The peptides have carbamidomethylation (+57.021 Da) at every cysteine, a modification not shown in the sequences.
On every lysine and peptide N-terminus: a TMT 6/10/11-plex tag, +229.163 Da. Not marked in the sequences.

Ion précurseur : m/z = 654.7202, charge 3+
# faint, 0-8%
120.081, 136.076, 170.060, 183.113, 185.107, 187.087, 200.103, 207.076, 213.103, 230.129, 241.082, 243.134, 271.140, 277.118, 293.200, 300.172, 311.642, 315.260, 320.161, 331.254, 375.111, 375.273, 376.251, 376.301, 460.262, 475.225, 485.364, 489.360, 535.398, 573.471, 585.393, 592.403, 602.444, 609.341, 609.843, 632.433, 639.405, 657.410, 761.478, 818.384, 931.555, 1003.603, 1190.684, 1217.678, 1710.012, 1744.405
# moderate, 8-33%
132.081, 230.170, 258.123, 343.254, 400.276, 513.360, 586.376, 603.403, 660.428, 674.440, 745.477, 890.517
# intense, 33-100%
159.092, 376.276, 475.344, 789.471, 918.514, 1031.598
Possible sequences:
1) LGLFEELWAAQVK 99%
Mods: only the fixed ones
Matched intensity: 90%
Cleavages seen: 12 of 12
Precursor neutral mass: 1961.139 Da
Explained peaks: {"b6": 918.514, "imm W": 159.092, "y1": 376.276, "y2": 475.344, "b7": 1031.598, "b5": 789.471, "y4": 674.440, "b3": 513.360, "intact tag": 230.170, "b4": 660.428, "y3": 603.403, "y5": 745.477, "y3-NH3": 586.376, "a6": 890.517, "b1": 343.254, "b2": 400.276, "int(WA)": 258.123, "imm F": 120.081, "a3": 485.364, "a7": 1003.603, "a4": 632.433, "int(AQ)": 200.103, "a5": 761.478, "y6": 931.555, "a1": 315.260, "b8": 1217.678, "y3-H2O": 585.393, "int(WA-CO)": 230.129, "int(FE)": 277.118, "int(AAQ)": 271.140, "int(LW)": 300.172, "y4-NH3": 657.410, "int(EL)": 243.134}

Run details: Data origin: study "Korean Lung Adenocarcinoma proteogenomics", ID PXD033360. Sample from Homo sapiens. Sample details: material: lung tissue; clinical group: never-smoker lung adenocarcinoma without EGFR or ALK alteration; extract: tryptic peptides, high-pH reversed-phase fraction, global proteome; fraction: 24. The proteins underwent trypsin digestion. Precursors were fragmented using HCD; instrument: Q Exactive.